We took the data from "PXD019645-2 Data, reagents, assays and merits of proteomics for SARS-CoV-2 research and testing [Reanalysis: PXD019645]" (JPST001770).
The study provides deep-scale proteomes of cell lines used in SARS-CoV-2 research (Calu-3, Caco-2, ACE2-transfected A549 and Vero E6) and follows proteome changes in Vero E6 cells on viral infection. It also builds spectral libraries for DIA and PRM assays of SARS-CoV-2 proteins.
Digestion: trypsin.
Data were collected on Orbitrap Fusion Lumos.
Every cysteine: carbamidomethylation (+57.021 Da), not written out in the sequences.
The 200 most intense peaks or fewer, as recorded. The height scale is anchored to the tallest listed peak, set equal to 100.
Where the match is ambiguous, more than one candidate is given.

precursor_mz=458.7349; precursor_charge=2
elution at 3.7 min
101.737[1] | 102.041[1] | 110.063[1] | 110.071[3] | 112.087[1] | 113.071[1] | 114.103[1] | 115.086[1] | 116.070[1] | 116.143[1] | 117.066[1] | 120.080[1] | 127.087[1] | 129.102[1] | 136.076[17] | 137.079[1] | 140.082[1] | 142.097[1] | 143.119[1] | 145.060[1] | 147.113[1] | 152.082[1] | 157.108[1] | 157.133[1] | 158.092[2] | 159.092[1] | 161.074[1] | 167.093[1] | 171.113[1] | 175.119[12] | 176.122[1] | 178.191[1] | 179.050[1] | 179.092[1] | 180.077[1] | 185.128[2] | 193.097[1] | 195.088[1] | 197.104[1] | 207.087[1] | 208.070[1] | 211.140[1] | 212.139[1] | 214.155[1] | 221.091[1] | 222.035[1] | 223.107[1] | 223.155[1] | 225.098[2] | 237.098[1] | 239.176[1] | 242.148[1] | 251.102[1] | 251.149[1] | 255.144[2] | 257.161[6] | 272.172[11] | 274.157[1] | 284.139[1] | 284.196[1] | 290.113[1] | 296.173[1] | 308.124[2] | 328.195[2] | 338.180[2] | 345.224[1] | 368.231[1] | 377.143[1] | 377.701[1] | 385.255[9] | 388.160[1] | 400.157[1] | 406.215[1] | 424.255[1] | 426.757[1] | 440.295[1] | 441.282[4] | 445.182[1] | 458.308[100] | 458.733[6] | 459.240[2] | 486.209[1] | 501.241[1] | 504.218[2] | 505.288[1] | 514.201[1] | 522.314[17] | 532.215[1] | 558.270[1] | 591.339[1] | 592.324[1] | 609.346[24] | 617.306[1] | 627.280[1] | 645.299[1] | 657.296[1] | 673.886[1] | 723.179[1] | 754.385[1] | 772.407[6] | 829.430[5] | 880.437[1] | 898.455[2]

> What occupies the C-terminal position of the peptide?
R = arginine.

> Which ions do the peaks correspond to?
175.12 = y1 | 272.17 = y2 | 385.26 = y3 | 522.31 = y4 | 609.35 = y5 | 772.41 = y6 | 829.43 = y7 | 145.06 = b2 | 308.12 = b3 | 532.22 = b5 | 645.30 = b6 | 157.11 = y1-H2O | 158.09 = y1-NH3 | 255.14 = y2-NH3 | 368.23 = y3-NH3 | 505.29 = y4-NH3 | 591.34 = y5-H2O | 592.32 = y5-NH3 | 296.17 = y5-H2O^2+ | 377.70 = y6-H2O^2+ | 406.22 = y7-H2O^2+ | 290.11 = b3-H2O | 377.14 = b4-H2O | 514.20 = b5-H2O | 117.07 = a2 | 504.22 = a5 | 617.31 = a6 | 458.73 = p^2+ | 193.10 = int(GY-CO) | 197.10 = int(SH-CO) | 207.09 = int(SH-H2O) | 221.09 = int(GY) | 223.11 = int(YS-CO) | 223.16 = int(HL-CO) | 225.10 = int(SH) | 251.10 = int(YS) | 251.15 = int(HL) | 338.18 = int(SHL) | 388.16 = int(YSH) | 445.18 = int(GYSH) | 110.07 = immonium H | 112.09 = immonium R-NH3 | 136.08 = immonium Y | 137.08 = immonium Y M+1 | 176.12 = y1 M+1

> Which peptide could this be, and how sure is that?
SGYSHLPR
Posterior probability: 0.99

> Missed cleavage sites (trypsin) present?
No site was missed.

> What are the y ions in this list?
y1, y2, y3, y4, y5, y6 and y7.